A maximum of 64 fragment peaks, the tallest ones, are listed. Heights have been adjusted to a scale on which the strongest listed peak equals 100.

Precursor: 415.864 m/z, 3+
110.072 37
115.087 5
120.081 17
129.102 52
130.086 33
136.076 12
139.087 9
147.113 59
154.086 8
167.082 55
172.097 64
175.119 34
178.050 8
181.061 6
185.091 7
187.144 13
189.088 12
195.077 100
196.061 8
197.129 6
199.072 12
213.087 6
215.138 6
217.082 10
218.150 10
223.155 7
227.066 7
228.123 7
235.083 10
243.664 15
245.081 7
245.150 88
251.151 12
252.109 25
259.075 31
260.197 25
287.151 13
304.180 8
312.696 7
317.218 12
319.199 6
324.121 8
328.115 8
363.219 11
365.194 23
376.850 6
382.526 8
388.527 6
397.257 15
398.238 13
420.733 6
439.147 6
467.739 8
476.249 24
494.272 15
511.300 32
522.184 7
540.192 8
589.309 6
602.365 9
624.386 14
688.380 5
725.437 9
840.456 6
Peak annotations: 147.113 y1 +K; 260.197 y2 +L; 397.257 y3 +H; 511.300 y4 +N; 624.386 y5 +L; 312.696 y5^2; 725.437 y6 +T; 363.219 y6^2; 840.456 y7 +D; 420.733 y7^2; 129.102 y1-H2O; 130.086 y1-NH3; 494.272 y4-NH3; 304.180 y5-NH3^2; 476.249 y8-H2O^2; 213.087 b2-CH4SO; 259.075 b2-H2O; 365.194 int LNH; 110.072 imm H
Candidate: EM[Oxidation]EDTLNHLK - 99%
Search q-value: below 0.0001; Protein: Insulin-like growth factor-binding protein 3 (IGFBP3, P17936); Protein positions: 216-225; Organism: Homo sapiens; Neutral mass: 1244.570 Da; Order taken from the database: E1-E3

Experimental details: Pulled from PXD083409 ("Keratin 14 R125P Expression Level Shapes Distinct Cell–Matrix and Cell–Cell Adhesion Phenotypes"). The biological source of the sample is Homo sapiens. The peptides come from proteins digested with trypsin. The mass spectrometer was Q Exactive HF.